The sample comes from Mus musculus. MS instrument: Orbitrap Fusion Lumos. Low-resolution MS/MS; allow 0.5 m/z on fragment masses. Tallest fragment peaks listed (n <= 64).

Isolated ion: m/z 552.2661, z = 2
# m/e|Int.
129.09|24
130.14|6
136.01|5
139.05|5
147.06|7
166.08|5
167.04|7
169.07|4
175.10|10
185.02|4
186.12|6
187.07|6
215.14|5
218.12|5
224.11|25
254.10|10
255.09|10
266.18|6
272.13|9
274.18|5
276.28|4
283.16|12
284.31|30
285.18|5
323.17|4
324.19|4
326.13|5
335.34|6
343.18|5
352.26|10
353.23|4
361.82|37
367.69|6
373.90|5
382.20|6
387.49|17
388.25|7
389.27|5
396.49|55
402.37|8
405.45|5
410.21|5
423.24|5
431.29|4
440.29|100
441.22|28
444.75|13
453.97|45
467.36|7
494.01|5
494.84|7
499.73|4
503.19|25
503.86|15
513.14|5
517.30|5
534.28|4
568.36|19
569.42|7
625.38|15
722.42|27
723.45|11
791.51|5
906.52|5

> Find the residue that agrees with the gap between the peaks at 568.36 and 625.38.
A difference of 57.02 is observed; it matches glycine (G), residue mass 57.02.

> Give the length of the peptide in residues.
10 residues long.

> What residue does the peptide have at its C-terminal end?
Arginine, symbol R.

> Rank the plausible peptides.
VDS[+79.9663]PGKPAPR - 0.99

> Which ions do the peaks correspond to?
440.29 is y4 | 396.49 is y8-H3PO4++ | 453.97 is y9-H3PO4++ | 361.82 is y7++ | 441.22 is y4 M+1 | 722.42 is y7 | 568.36 is y5 | 625.38 is y6 | 723.45 is y7 M+1 | 175.10 is y1 | 254.10 is y2-H2O | 255.09 is y2-NH3 | 272.13 is y2 | 569.42 is y5 M+1 | 382.20 is b3 | 367.69 is b8-H3PO4++ | 187.07 is a2 | 906.52 is y9-H3PO4 | 423.24 is y4-NH3 | 791.51 is y8-H3PO4 | 215.14 is b2 | 343.18 is y3

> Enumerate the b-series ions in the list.
b2 and b3.